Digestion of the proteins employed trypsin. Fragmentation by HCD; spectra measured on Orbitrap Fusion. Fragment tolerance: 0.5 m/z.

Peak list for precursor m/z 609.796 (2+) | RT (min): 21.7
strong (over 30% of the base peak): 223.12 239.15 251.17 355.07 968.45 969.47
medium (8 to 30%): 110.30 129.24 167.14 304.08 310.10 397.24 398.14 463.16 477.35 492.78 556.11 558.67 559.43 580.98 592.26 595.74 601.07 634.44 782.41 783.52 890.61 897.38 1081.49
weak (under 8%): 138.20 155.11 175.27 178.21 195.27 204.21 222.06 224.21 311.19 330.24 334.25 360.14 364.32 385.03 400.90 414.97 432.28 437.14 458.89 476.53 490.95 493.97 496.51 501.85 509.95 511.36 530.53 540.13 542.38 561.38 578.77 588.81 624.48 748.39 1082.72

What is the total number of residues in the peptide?
Length: 12 residues.

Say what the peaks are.
y1+ at 175.27 | y5+ at 477.35 | y8+ at 782.41 | y9+ at 897.38 | y10+ at 968.45 | y11+ at 1081.49 | b2+ at 251.17 | b4+ at 437.14 | a2+ at 223.12 | precursor-H2O++ at 601.07 | y8+ iso1 at 783.52 | y10+ iso1 at 969.47

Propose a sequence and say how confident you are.
HIADGTFGSTGR
Conf.: 99%

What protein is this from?
Helicase (KEC54_25305, A0AAX3WGI2), residues 273 to 284 (not unique: other genes encoding it, 1).